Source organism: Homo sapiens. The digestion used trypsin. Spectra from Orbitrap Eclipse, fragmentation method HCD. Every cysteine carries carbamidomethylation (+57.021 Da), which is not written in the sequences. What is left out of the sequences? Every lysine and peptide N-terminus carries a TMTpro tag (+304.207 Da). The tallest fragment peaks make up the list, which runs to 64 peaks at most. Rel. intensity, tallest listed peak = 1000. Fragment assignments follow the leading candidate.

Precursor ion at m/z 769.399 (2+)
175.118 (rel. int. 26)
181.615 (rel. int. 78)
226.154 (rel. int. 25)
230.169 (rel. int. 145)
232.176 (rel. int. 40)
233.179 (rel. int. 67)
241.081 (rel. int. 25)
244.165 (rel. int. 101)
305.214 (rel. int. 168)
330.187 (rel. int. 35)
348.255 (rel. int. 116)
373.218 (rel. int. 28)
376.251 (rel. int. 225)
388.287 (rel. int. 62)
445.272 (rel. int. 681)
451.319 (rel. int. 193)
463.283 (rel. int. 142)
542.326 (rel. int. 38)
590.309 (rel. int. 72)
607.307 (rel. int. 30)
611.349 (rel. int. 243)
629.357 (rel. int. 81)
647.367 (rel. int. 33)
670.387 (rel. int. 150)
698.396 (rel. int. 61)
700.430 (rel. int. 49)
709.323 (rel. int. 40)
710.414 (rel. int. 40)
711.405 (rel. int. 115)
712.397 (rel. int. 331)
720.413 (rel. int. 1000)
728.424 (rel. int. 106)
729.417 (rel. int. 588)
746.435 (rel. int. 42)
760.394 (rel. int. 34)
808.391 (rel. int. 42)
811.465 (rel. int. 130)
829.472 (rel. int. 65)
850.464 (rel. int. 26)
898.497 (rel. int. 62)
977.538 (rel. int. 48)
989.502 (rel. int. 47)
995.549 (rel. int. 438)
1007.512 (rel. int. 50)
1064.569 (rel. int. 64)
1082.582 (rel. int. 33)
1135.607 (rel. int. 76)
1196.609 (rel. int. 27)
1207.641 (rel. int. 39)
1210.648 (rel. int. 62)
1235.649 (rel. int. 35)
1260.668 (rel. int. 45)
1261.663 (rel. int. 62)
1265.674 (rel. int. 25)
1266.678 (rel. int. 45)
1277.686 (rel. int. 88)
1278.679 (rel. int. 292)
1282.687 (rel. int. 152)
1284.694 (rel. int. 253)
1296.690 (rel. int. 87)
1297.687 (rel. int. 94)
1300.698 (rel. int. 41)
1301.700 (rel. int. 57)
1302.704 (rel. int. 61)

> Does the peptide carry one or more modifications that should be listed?
Yes, it bears phosphorylation on S2.

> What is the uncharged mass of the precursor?
Using (m/z − 1.00728) × 2, the mass is 1536.783 Da.

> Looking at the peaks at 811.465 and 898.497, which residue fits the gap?
The separation is 87.032, consistent with serine (S) at residue mass 87.032.

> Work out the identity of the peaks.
[(720.413, "precursor-H3PO4++"), (445.272, "b2-H3PO4"), (995.549, "y6"), (712.397, "y3"), (611.349, "y2"), (376.251, "b1"), (451.319, "y1"), (305.214, "tag ion"), (811.465, "y4"), (348.255, "a1"), (728.424, "b5-H3PO4"), (629.357, "b4-H3PO4"), (829.472, "b6-H3PO4"), (1064.569, "y7-H3PO4"), (898.497, "y5"), (977.538, "y6-H2O"), (989.502, "b7-H3PO4"), (808.391, "b5-H2O"), (709.323, "b4-H2O"), (542.326, "b3-H3PO4"), (760.394, "precursor-H2O++")]

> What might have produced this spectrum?
AS(ph)PSVTCK
How sure: 99%
Next best: nothing close

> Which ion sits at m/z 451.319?
mz=451.319; ion=y1; description=the last residue (K), charge 1+

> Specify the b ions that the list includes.
b1.

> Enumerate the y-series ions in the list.
y1, y2, y3, y4, y5 and y6.

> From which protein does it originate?
Zinc finger protein 609 (ZNF609, O15014), residues 1284 to 1291.